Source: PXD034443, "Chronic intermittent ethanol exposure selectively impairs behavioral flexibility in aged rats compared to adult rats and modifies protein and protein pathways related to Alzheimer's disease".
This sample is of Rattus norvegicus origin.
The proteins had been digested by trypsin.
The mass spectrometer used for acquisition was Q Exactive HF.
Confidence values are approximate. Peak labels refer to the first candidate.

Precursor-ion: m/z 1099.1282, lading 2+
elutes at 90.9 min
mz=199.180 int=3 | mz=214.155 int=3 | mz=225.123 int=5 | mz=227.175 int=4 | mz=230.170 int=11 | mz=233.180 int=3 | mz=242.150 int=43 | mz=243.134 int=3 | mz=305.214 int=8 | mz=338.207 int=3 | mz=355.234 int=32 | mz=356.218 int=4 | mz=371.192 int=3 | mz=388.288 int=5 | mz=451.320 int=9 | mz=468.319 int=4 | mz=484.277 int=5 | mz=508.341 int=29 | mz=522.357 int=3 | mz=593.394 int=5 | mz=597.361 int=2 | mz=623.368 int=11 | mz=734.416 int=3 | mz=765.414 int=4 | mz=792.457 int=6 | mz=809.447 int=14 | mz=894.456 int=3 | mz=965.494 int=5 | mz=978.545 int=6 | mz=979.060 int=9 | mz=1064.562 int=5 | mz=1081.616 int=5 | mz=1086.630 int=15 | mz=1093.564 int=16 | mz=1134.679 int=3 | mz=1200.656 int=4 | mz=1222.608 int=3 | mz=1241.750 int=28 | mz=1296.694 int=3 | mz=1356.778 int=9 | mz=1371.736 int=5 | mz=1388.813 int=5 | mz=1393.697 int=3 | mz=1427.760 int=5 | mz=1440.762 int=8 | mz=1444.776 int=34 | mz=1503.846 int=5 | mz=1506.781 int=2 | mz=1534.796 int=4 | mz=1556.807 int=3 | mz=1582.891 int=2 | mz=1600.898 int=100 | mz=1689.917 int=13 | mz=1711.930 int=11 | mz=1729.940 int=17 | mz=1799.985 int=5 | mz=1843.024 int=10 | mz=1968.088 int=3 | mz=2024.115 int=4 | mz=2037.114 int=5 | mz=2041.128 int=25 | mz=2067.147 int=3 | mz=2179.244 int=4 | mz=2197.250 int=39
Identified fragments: y1+ (451.320) | y2+ (508.341) | y3+ (623.368) | y4+ (809.447) | y5+ (1241.750) | y6+ (1356.778) | y7+ (1503.846) | y8+ (1600.898) | y9+ (1729.940) | y10+ (1843.024) | b2+ (242.150) | b3+ (355.234) | b4+ (468.319) | b5+ (597.361) | b9+ (1388.813) | b11+ (1689.917) | y8-H2O+ (1582.891) | y9-H2O+ (1711.930) | y12-NH3+ (2067.147) | b2-NH3+ (225.123) | b3-NH3+ (338.207) | a2+ (214.155) | p+ (2197.250) | int(LL-CO) (199.180) | int(LL) (227.175) | int(LE) (243.134) | int(LLE) (356.218) | int(QLLE) (484.277) | int(DK[+304.2071]W) (734.416) | int(PFDK[+304.2071]) (792.457) | int(PFDK[+304.2071]WD) (1093.564) | cleaved tag (305.214)
Top hit: LQLLEPFDK[+304.2071]WDGK[+304.2071] (confidence 99%)
Elemental formula: C91[13C]14H163N19[15N]4O27
Calculated monoisotopic mass: 2196.2440 Da
Mass error: -1.0 ppm
Share of listed intensity explained: 69%
Bond coverage: 11 of 12
Source protein: Aconitate hydratase, mitochondrial (Aco2, Q9ER34)
Protein's organism: Rattus norvegicus
Stretches of unproven order: L1-Q2